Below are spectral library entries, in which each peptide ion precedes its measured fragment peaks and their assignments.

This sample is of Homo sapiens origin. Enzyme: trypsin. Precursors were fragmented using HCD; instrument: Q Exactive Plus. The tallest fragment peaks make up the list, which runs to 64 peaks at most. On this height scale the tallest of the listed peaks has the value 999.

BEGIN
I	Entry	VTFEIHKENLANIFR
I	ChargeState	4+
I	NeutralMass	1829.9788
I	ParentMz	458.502
Product m/z | norm. int. | label
1105.608 | 71 | 
1104.620 | 107 | y(9)
1087.577 | 45 | y(9)-NH3
976.520 | 203 | y(8)
959.486 | 55 | y(8)-NH3
847.471 | 104 | y(7)
733.408 | 69 | 
677.879 | 44 | y(11) 2+
631.316 | 44 | 
620.349 | 369 | y(5)
612.826 | 69 | y(10)-NH3 2+
603.322 | 55 | y(5)-NH3
600.275 | 62 | 
594.334 | 50 | 
586.296 | 172 | 
578.309 | 60 | 
569.798 | 51 | 
560.283 | 55 | 
552.810 | 47 | y(9) 2+
549.314 | 669 | y(4)
542.792 | 76 | 
532.284 | 101 | y(4)-NH3
527.787 | 51 | 
519.275 | 50 | 
492.270 | 43 | 
445.251 | 61 | 
435.271 | 243 | y(3)
380.192 | 68 | internal EIH
378.165 | 103 | internal TFE
362.184 | 56 | internal EIH-H2O
322.186 | 358 | y(2)
305.160 | 114 | y(2)-NH3
299.138 | 46 | 
277.117 | 148 | internal FE
267.147 | 92 | 
266.160 | 66 | internal HK
258.135 | 49 | 
251.150 | 81 | internal IH
249.123 | 299 | internal TF
234.124 | 62 | 
231.113 | 60 | internal TF-H2O
228.133 | 64 | internal NL
221.128 | 773 | internal TF-CO
215.139 | 53 | 
213.159 | 41 | 
203.119 | 47 | 
201.123 | 169 | b(2)
200.139 | 122 | internal NL-CO
183.113 | 44 | b(2)-H2O
175.119 | 380 | y(1)
173.128 | 307 | a(2)
170.060 | 43 | 
158.093 | 89 | y(1)-NH3
157.133 | 46 | 
147.112 | 90 | 
141.102 | 44 | 
136.075 | 75 | 
130.086 | 58 | 
130.065 | 60 | 
129.102 | 221 | 
128.107 | 201 | 
120.081 | 999 | imm. F
110.071 | 298 | imm. H
101.071 | 58 | 
END
Probability correct: 99%

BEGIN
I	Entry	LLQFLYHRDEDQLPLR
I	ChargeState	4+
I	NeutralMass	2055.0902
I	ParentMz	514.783
Product m/z | norm. int. | label
914.517 | 94 | 
851.438 | 223 | y(13) 2+
844.517 | 79 | 
840.498 | 160 | 
801.436 | 744 | 
784.413 | 76 | 
777.902 | 194 | y(12) 2+
745.445 | 244 | 
727.416 | 75 | 
721.362 | 268 | y(11) 2+
703.412 | 139 | 
687.394 | 185 | 
677.434 | 193 | 
657.882 | 91 | 
639.831 | 162 | y(10) 2+
626.396 | 186 | y(5)
605.321 | 179 | 
604.976 | 229 | 
604.646 | 167 | 
604.341 | 530 | 
602.773 | 74 | 
594.259 | 78 | 
588.325 | 423 | 
587.315 | 76 | 
571.303 | 90 | y(9) 2+
564.351 | 149 | 
546.340 | 109 | 
512.293 | 127 | 
491.256 | 475 | 
474.230 | 115 | 
402.245 | 82 | 
385.256 | 616 | y(3)
377.248 | 78 | 
377.205 | 84 | 
368.228 | 79 | y(3)-NH3
341.218 | 155 | 
288.202 | 84 | y(2)
258.160 | 199 | 
248.139 | 85 | 
242.150 | 134 | internal LQ
241.134 | 87 | 
235.144 | 94 | 
233.165 | 77 | 
231.113 | 87 | 
228.133 | 90 | 
227.175 | 315 | b(2)
201.123 | 107 | 
199.180 | 999 | a(2)
193.131 | 81 | y(3) 2+
186.124 | 128 | 
185.165 | 90 | 
183.149 | 76 | 
175.119 | 498 | y(1)
173.128 | 179 | 
170.060 | 73 | 
159.091 | 125 | 
147.113 | 93 | 
143.118 | 70 | 
136.076 | 611 | imm. Y
131.118 | 89 | 
129.102 | 223 | 
120.081 | 424 | imm. F
110.071 | 254 | imm. H
101.071 | 165 | imm. Q
END
Probability correct: 99%

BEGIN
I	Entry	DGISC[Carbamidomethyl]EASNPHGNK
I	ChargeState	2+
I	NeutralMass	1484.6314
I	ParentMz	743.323
Product m/z | norm. int. | label
1200.504 | 714 | y(11)
1183.486 | 117 | y(11)-NH3
1182.491 | 59 | y(11)-H2O
1168.467 | 48 | b(11)
1165.466 | 50 | 
1113.472 | 379 | y(10)
1096.446 | 71 | y(10)-NH3
1095.455 | 45 | y(10)-H2O
953.442 | 523 | y(9)
936.423 | 122 | y(9)-NH3
935.433 | 126 | y(9)-H2O
883.339 | 73 | 
824.399 | 703 | y(8)
807.375 | 106 | y(8)-NH3
806.384 | 50 | y(8)-H2O
796.301 | 45 | 
753.362 | 528 | y(7)
736.339 | 58 | y(7)-NH3
735.340 | 50 | 
734.313 | 48 | precursor-H2O 2+
725.329 | 48 | 
711.325 | 62 | 
666.328 | 169 | y(6)
600.756 | 241 | y(11) 2+
591.753 | 51 | y(11)-H2O 2+
557.238 | 109 | y(10) 2+
552.288 | 999 | y(5)
535.269 | 99 | 
534.279 | 180 | 
517.252 | 65 | 
465.221 | 55 | 
455.235 | 226 | y(4)
448.145 | 82 | 
430.138 | 45 | 
424.192 | 68 | 
406.183 | 79 | internal NPHG
402.106 | 63 | 
377.111 | 163 | internal SC[Carbamidomethyl]E
373.171 | 190 | b(4)
361.116 | 100 | internal C[Carbamidomethyl]EA
355.160 | 195 | b(4)-H2O
318.177 | 448 | y(3)
290.080 | 115 | internal C[Carbamidomethyl]E
286.139 | 358 | b(3)
286.103 | 124 | 
268.129 | 48 | b(3)-H2O
261.155 | 100 | y(2)
258.144 | 323 | a(3)
248.069 | 329 | internal SC[Carbamidomethyl]
240.134 | 90 | 
235.119 | 89 | internal PH
220.074 | 55 | internal SC[Carbamidomethyl]-CO
213.032 | 55 | 
201.123 | 97 | internal IS
199.072 | 50 | 
173.055 | 106 | b(2)
157.061 | 48 | 
147.112 | 133 | y(1)
133.043 | 76 | imm. C(cam)
130.086 | 80 | y(1)-NH3
129.102 | 168 | y(1)-H2O
110.071 | 62 | imm. H
105.066 | 183 | 
102.055 | 52 | imm. E
END
Probability correct: 99%

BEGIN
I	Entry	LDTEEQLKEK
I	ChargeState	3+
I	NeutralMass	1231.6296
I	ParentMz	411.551
Product m/z | norm. int. | label
903.478 | 219 | y(7)
774.434 | 330 | y(6)
756.423 | 113 | y(6)-H2O
710.395 | 103 | 
707.401 | 98 | 
674.304 | 108 | 
645.394 | 157 | y(5)
628.361 | 128 | y(5)-NH3
593.303 | 999 | 
592.299 | 103 | 
575.294 | 99 | 
573.336 | 166 | 
560.280 | 167 | y(9) 2+
545.267 | 276 | 
517.332 | 208 | y(4)
516.764 | 197 | 
502.766 | 106 | y(8) 2+
496.250 | 927 | 
487.196 | 168 | 
474.264 | 180 | 
461.248 | 101 | 
443.238 | 128 | y(7)-H2O 2+
409.219 | 306 | 
404.251 | 258 | y(3)
369.140 | 116 | 
355.701 | 94 | 
345.223 | 97 | 
328.113 | 139 | 
297.155 | 862 | 
277.118 | 190 | 
276.155 | 217 | y(2)
272.171 | 102 | 
262.150 | 315 | 
258.144 | 222 | y(2)-H2O
249.122 | 259 | 
240.133 | 126 | 
231.097 | 209 | 
231.061 | 150 | 
229.118 | 231 | b(2)
217.081 | 140 | 
213.087 | 97 | 
203.102 | 312 | 
203.066 | 303 | 
201.123 | 492 | a(2)
199.071 | 212 | 
189.086 | 282 | 
186.087 | 174 | 
185.091 | 142 | 
185.056 | 444 | 
183.112 | 258 | 
175.119 | 366 | 
169.061 | 113 | 
159.091 | 208 | 
159.076 | 101 | 
147.113 | 294 | y(1)
144.065 | 199 | 
141.065 | 120 | 
136.076 | 373 | 
130.086 | 187 | y(1)-NH3
129.102 | 625 | y(1)-H2O
120.081 | 601 | 
110.071 | 235 | 
102.055 | 347 | imm. E
101.071 | 166 | imm. Q
END
Probability correct: 99%

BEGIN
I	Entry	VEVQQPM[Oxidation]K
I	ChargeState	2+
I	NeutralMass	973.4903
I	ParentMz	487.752
Product m/z | norm. int. | label
875.434 | 104 | y(7)
863.415 | 78 | 
861.351 | 514 | 
811.438 | 117 | 
804.327 | 165 | 
776.393 | 82 | 
746.386 | 222 | y(6)
734.371 | 154 | 
710.359 | 84 | 
682.389 | 262 | y(6)-CH4SO
647.325 | 94 | 
644.299 | 675 | 
630.297 | 134 | y(5)-NH3
605.327 | 115 | 
587.274 | 417 | 
566.295 | 90 | b(5)-H2O
502.234 | 107 | y(4)-NH3
501.250 | 103 | y(4)-H2O
476.283 | 128 | 
469.277 | 329 | 
438.236 | 120 | b(4)-H2O
402.669 | 101 | 
391.201 | 627 | y(3)
377.214 | 135 | 
372.226 | 128 | 
361.183 | 217 | 
341.183 | 88 | 
327.202 | 234 | y(3)-CH4SO
301.129 | 123 | 
294.144 | 171 | 
274.188 | 93 | 
272.171 | 213 | 
245.096 | 91 | 
240.134 | 208 | 
229.118 | 640 | b(2)
228.133 | 94 | 
226.118 | 124 | 
222.123 | 89 | 
219.080 | 248 | 
218.060 | 97 | 
207.113 | 196 | 
201.123 | 701 | a(2)
183.112 | 112 | 
175.119 | 587 | 
171.113 | 141 | 
171.076 | 266 | 
166.114 | 91 | 
166.061 | 78 | 
158.092 | 99 | 
157.134 | 109 | 
147.113 | 314 | y(1)
143.118 | 106 | 
136.076 | 724 | 
133.043 | 320 | 
130.086 | 244 | y(1)-NH3
129.102 | 999 | y(1)-H2O
129.066 | 116 | 
127.050 | 80 | 
120.081 | 326 | 
115.087 | 113 | 
112.087 | 139 | 
110.071 | 348 | 
102.055 | 267 | imm. E
101.071 | 322 | imm. Q
END
Probability correct: 99%

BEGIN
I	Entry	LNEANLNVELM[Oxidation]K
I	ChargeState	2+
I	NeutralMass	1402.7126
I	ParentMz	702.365
Product m/z | norm. int. | label
1112.594 | 181 | y(10)-CH4SO
1048.555 | 115 | 
1047.565 | 240 | y(9)
984.560 | 154 | 
983.557 | 120 | y(9)-CH4SO
976.518 | 240 | y(8)
912.515 | 280 | y(8)-CH4SO
862.471 | 117 | y(7)
798.473 | 222 | y(7)-CH4SO
750.400 | 128 | 
749.384 | 339 | y(6)
685.386 | 535 | y(6)-CH4SO
669.855 | 179 | 
635.343 | 207 | y(5)
542.261 | 116 | b(5)
536.280 | 210 | y(4)
525.235 | 161 | b(5)-NH3
483.276 | 126 | 
472.277 | 168 | y(4)-CH4SO
454.269 | 106 | 
414.216 | 194 | 
407.233 | 306 | y(3)
386.219 | 199 | 
383.193 | 185 | 
357.179 | 265 | b(3)
343.235 | 196 | y(3)-CH4SO
343.164 | 107 | internal NVE
340.152 | 254 | b(3)-NH3
329.186 | 107 | a(3)
315.130 | 285 | internal NEA
297.120 | 200 | internal NEA-H2O
294.149 | 317 | y(2)
261.128 | 157 | 
260.197 | 164 | 
244.165 | 177 | 
244.094 | 307 | 
243.136 | 123 | 
233.131 | 121 | 
228.134 | 999 | b(2)
226.120 | 159 | 
226.083 | 171 | 
211.108 | 349 | b(2)-NH3
202.082 | 111 | 
201.124 | 133 | 
200.140 | 195 | a(2)
199.181 | 149 | 
197.128 | 157 | 
183.112 | 429 | 
175.119 | 640 | 
169.134 | 164 | 
159.092 | 266 | 
158.094 | 166 | 
155.082 | 151 | 
147.113 | 506 | y(1)
141.102 | 143 | 
136.076 | 704 | 
130.087 | 422 | y(1)-NH3
129.103 | 883 | y(1)-H2O
129.066 | 114 | 
127.086 | 109 | 
120.081 | 573 | 
110.072 | 660 | 
102.056 | 209 | imm. E
101.071 | 157 | 
END
Probability correct: 99%